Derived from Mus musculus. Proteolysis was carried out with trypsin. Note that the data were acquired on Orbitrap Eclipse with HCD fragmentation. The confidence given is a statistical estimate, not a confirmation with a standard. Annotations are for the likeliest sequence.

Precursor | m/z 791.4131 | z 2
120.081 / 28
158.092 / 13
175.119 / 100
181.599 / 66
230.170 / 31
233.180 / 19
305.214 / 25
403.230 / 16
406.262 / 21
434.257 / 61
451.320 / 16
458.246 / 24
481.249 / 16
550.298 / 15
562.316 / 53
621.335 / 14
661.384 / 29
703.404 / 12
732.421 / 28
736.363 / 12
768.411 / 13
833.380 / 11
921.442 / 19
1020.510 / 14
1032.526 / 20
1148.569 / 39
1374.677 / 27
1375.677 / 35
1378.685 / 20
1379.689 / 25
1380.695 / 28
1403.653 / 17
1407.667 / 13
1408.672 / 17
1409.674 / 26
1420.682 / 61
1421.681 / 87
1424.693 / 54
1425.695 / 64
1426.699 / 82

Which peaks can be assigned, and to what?
175.119 [y1] | 403.230 [y3] | 550.298 [y4] | 621.335 [y5] | 736.363 [y6] | 921.442 [y8] | 1020.510 [y9] | 1148.569 [y10] | 434.257 [b1] | 562.316 [b2] | 661.384 [b3] | 732.421 [b4] | 1032.526 [b7] | 158.092 [y1-NH3] | 833.380 [y7-NH3] | 406.262 [a1] | 120.081 [immonium F] | 305.214 [whole tag]

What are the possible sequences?
(tmtpro)-EQVANS(fo)AFVER (90%)

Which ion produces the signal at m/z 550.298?
m/z 550.298 is due to y4, that is, the last 4 residues (FVER), charge 1+.

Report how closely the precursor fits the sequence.
That is an error of -0.2 ppm, since the calculated m/z is 791.4132.

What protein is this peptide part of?
Heat shock protein HSP 90-beta (Hsp90ab1, P11499), residues 492 to 502.

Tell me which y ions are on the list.
y1, y3, y4, y5, y6, y8, y9 and y10.